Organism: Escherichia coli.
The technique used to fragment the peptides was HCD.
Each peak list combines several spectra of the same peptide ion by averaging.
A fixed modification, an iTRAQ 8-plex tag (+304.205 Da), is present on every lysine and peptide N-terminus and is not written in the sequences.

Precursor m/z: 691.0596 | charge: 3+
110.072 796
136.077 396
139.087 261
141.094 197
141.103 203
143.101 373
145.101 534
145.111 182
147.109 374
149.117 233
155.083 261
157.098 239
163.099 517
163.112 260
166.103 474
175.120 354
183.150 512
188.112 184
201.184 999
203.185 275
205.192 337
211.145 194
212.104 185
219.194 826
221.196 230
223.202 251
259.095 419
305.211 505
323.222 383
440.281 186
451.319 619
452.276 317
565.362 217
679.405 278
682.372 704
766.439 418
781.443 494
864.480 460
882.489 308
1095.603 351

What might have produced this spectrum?
FTEVTVGGPLSNNK (99%)

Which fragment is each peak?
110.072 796 none
136.077 396 none
139.087 261 none
141.094 197 none
141.103 203 none
143.101 373 none
145.101 534 none
145.111 182 none
147.109 374 none
149.117 233 none
155.083 261 none
157.098 239 none
163.099 517 none
163.112 260 none
166.103 474 none
175.120 354 none
183.150 512 none
188.112 184 none
201.184 999 none
203.185 275 none
205.192 337 none
211.145 194 none
212.104 185 int(GGP)
219.194 826 none
221.196 230 none
223.202 251 none
259.095 419 none
305.211 505 tag ion
323.222 383 none
440.281 186 none
451.319 619 y1+
452.276 317 none
565.362 217 y2+
679.405 278 y3+
682.372 704 b3+
766.439 418 y4+
781.443 494 b4+
864.480 460 b5-H2O+
882.489 308 b5+
1095.603 351 b8+

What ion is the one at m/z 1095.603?
The ion b8+ gives the peak at m/z 1095.603; it corresponds to the first 8 residues (FTEVTVGG), charge 1+.